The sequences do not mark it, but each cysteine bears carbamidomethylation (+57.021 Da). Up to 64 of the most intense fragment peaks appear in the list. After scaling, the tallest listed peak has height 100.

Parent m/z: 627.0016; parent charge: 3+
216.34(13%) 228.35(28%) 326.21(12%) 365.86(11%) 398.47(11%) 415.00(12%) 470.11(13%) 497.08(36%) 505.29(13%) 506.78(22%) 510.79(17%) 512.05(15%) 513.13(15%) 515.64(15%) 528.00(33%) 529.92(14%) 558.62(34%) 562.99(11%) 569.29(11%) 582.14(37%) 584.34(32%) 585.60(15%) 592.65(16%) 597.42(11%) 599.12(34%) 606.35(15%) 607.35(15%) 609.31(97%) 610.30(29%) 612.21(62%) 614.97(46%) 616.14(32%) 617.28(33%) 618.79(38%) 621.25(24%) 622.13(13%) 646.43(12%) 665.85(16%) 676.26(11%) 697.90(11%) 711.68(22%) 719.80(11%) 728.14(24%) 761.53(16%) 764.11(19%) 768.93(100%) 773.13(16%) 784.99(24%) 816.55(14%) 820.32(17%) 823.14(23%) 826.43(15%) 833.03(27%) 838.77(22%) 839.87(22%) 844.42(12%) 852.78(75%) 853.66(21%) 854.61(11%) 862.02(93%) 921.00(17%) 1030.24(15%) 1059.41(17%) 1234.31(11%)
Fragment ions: 497.08 y8^2+; 676.26 y12^2+; 768.93 y14^2+ +GQ; 826.43 y15^2+ +D; 862.02 y16^2+ +A; 528.00 b5; 728.14 b7 +TV; 415.00 b8^2+ +T; 1030.24 b11 +GGS; 515.64 b11^2+; 852.78 b16^2+
Possible sequences:
1. RADGQTVTGGSILYRQ[Deamidated]R | 0.95
Explained intensity: 27%
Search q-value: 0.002
Protein: Large ribosomal subunit protein bL27 (rpmA, A0A2T5IR69)
Organism: Trichococcus patagoniensis
Residues the ladder does not order: G4-Q5, T6-V7, G10-S11, I12-Q16

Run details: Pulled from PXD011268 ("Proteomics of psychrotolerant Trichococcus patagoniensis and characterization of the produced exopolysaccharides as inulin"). The sample was obtained from Trichococcus patagoniensis. Experimental condition: strain: DSM 18806T; material: cells; treatment: growth at 0 °C; extract: French press lysate, in-gel tryptic digest; fraction: gel slice d. Digestion of the proteins employed trypsin. The instrument was LTQ Orbitrap, and the fragmentation method was CID. Fragments were measured at unit resolution, so match them within 0.5 m/z.